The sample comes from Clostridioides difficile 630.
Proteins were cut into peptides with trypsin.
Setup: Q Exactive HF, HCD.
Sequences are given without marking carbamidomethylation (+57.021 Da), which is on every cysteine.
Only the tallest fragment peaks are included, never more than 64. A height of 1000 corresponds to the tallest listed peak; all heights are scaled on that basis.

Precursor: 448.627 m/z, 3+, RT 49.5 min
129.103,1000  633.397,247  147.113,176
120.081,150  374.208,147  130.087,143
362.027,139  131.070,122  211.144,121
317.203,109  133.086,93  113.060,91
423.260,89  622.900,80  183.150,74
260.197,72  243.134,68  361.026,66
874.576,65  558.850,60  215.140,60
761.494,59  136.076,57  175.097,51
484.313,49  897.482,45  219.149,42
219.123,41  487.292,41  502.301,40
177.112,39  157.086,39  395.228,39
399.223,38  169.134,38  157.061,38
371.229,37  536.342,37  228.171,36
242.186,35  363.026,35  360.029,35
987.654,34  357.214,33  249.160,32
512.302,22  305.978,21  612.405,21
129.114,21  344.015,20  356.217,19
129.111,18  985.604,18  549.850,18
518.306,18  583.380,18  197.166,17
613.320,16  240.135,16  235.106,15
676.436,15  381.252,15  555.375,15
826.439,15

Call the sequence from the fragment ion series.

The neutral mass calculated from the precursor m/z 448.627 and charge 3+ is 1342.859 Da.

y ladder (C-terminus first), start = water + proton (19.018):
y1 147.113: +128.095 = K
y2 260.197: +113.084 = L/I
y3 423.260: +163.063 = Y
y4 536.342: +113.082 = L/I
y5 633.397: +97.055 = P
y6 761.494: +128.097 = K
y7 874.576: +113.082 = L/I
y8 987.654: +113.078 = L/I
MH+ minus the last y ion: 356.21 = an unread stretch

b ions read from the N-terminal end; the starting point is a proton (1.007):
b2 228.171: +227.164 = a gap that may be K + V (this step gives no order)
b3 357.214: +129.043 = E
b5 583.380: +226.166 = possibly L/I + L/I

Partial sequence: (227.164 Da)ELLKPLYLK. L = Leu or Ile.

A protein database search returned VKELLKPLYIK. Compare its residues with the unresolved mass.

Gap 227.164 -> VK (227.163)
Whole peptide: calculated 1342.859 Da, measured 1342.859.

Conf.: 0.99
Identified fragments: y1-H2O at 129.10 | y1-NH3 at 130.09 | imm(Y) at 136.08 | y1 at 147.11 | b2-NH3 at 211.14 | b2 at 228.17 | y2-H2O at 242.19 | y2 at 260.20 | y5²⁺ at 317.20 | ELL internal at 356.22 | b3 at 357.21 | KEL internal at 371.23 | PLY internal at 374.21 | y6²⁺ at 381.25 | y3 at 423.26 | KELL internal at 484.31 | PLYI internal at 487.29 | KPLY internal at 502.30 | y4 at 536.34 | y9-H2O²⁺ at 549.85 | y9²⁺ at 558.85 | b5 at 583.38 | y10²⁺ at 622.90 | y5 at 633.40 | y6 at 761.49 | y7 at 874.58 | y8 at 987.65